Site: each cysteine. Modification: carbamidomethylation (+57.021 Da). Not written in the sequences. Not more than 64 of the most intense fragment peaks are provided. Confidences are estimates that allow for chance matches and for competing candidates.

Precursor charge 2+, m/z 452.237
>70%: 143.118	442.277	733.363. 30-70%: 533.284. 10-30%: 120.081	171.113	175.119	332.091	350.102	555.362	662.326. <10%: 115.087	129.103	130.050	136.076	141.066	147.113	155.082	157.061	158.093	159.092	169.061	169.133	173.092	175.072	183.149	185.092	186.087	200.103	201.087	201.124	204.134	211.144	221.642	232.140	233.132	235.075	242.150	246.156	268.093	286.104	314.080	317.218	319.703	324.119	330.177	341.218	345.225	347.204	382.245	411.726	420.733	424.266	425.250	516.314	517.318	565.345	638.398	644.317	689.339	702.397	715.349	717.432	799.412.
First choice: AVAEWTAR
Confidence: 0.99
Also possible: none
Bond coverage: 6 of 7 | Precursor neutral mass: 902.459 Da | Residues the ladder does not order: A1-V2
Identified fragments:
ion	m/z
a2	143.118
TA-H2O internal	155.082
y1-NH3	158.093
imm W	159.092
b2	171.113
TA internal	173.092
y1	175.119
AE internal	201.087
b3	242.150
y2	246.156
y3-NH3	330.177
y3	347.204
y4	533.284
y5-H2O	644.317
y5	662.326
y6-H2O	715.349
y6	733.363

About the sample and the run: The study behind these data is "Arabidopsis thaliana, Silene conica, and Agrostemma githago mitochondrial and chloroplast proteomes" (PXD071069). Recorded for this sample: organism: Arabidopsis thaliana; strain: Col-0; material: purified chloroplasts from rosette leaves; time: about 9 weeks after sowing; medium: potting mix, short day (10 h light); extract: PreOmics iST lysis, S-trap tryptic digest. The protease here was trypsin. Acquisition: HCD on Q Exactive HF.